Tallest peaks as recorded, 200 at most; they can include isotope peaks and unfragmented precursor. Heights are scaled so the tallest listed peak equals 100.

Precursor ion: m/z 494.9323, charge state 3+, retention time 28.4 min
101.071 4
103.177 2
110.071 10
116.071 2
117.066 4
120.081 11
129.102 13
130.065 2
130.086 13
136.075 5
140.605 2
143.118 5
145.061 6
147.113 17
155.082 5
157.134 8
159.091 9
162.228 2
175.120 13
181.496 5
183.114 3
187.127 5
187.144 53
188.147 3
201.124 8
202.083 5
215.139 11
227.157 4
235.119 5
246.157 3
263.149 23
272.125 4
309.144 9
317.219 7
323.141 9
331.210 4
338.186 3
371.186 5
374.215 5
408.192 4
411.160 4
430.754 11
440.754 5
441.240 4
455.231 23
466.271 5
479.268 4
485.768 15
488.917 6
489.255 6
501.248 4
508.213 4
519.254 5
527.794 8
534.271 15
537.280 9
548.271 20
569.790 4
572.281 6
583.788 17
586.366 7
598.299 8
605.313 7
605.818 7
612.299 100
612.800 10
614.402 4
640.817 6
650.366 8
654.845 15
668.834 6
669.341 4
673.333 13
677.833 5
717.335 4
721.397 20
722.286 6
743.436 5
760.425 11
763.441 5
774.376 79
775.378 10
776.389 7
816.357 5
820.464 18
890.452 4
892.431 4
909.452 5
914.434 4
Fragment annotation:
147.113,y1
317.219,y3
263.149,b4(2+)
371.186,b6(2+)
909.452,b8
455.231,b8(2+)
548.271,b9(2+)
583.788,b10(2+)
612.299,b11(2+)
129.102,y1-H2O
130.086,y1-NH3
654.845,y12-H2O(2+)
892.431,b8-NH3
489.255,p-NH3(3+)
159.091,imm W
612.800,b11(2+)+i
ID: RRPDESPAWAGIK
Assignment confidence: 0.99
Mods: none
Elemental formula: C65H103N21O19
Calculated monoisotopic mass: 1481.7739 Da
Precursor mass error: +0.8 ppm
Bonds covered: 7 of 12
Source protein: Carrier superfamily protein (TGME49_248320, A0A125YYN4)
Position in protein: 87-99
Protein's organism: Toxoplasma gondii
Neutral mass: 1481.775 Da
Order not fixed by the main ion series: R1-D4, E5-S6, P7-A8

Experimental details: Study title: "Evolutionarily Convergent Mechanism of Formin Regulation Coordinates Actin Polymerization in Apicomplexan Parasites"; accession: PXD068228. The biological material was derived from Toxoplasma gondii ME49. Protease for the digest: trypsin. Instrument for these spectra: Orbitrap Eclipse.